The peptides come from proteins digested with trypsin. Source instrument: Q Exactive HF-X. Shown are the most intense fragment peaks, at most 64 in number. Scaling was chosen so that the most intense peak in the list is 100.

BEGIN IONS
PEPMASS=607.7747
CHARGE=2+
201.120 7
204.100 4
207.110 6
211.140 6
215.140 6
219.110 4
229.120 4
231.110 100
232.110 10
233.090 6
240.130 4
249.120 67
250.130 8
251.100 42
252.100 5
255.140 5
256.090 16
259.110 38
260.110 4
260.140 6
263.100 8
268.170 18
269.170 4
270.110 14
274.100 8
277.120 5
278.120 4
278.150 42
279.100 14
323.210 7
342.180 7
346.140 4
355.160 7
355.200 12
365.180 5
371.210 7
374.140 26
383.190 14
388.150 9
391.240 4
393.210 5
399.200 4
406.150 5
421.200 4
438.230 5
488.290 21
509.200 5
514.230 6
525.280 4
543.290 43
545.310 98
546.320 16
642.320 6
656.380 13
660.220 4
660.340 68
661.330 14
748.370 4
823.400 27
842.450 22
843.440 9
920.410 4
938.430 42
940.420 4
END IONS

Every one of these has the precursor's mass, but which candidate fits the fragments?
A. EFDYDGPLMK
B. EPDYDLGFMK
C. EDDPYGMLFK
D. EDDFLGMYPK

Option A: EFDYDGPLMK.

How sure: firm
Interpreted peaks: 545.310 y5, 660.340 y6, 249.120 a2, 278.150 y2, 938.430 y8, 259.110 b2-H2O, 823.400 y7, 374.140 b3-H2O, 488.290 y4, 270.110 internal DGP, 279.100 internal DY, 383.190 internal DGPL, 642.320 y6-H2O, 277.120 b2, 920.410 y8-H2O, 391.240 y3